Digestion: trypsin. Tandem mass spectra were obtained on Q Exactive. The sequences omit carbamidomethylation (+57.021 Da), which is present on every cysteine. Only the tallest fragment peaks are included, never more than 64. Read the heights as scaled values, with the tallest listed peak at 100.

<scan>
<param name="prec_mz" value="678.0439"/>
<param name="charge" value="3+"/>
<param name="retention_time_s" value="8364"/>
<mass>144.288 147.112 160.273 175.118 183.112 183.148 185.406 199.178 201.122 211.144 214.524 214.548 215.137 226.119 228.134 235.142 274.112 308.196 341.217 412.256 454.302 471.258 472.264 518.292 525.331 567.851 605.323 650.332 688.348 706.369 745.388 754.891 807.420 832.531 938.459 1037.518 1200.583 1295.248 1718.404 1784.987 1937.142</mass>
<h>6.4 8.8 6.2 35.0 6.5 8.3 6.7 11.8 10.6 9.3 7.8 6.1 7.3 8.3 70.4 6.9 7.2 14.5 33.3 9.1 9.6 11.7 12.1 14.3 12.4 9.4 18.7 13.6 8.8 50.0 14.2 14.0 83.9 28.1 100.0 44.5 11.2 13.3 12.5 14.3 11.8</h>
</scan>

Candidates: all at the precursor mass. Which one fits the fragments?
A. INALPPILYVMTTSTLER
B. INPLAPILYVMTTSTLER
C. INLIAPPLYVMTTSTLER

Answer: C
b and y ion matches: 11 for A, 10 for B and 13 for C.

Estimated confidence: 99%
What each peak is: {"175.118": "y1", "183.148": "int PL-CO", "211.144": "int PL", "215.137": "int TL", "228.134": "b2", "308.196": "int PPL", "341.217": "b3", "412.256": "int NLIA", "454.302": "b4", "471.258": "int PPLY", "518.292": "y4", "525.331": "b5", "605.323": "y5", "706.369": "y6", "745.388": "y13-H2O++", "807.420": "y7", "832.531": "b8", "938.459": "y8", "1037.518": "y9", "1200.583": "y10"}